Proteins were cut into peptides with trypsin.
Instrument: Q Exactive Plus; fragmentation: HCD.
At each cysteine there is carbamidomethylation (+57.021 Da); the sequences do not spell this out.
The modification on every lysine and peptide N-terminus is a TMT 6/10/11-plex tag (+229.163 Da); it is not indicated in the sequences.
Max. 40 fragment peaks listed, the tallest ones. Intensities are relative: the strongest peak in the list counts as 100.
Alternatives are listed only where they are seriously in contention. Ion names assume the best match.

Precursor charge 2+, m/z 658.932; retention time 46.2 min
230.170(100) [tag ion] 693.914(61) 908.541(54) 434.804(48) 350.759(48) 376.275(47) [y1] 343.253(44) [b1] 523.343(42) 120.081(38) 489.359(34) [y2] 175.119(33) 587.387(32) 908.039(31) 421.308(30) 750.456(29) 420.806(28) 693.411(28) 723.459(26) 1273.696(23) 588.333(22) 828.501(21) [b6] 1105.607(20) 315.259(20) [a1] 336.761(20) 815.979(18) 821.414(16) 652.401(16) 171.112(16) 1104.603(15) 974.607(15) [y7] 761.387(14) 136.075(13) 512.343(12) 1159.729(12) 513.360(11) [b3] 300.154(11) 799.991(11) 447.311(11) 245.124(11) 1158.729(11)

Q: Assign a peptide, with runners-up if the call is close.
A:
1. IGITVDLK [99%]

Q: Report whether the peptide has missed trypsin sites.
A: No missed cleavages.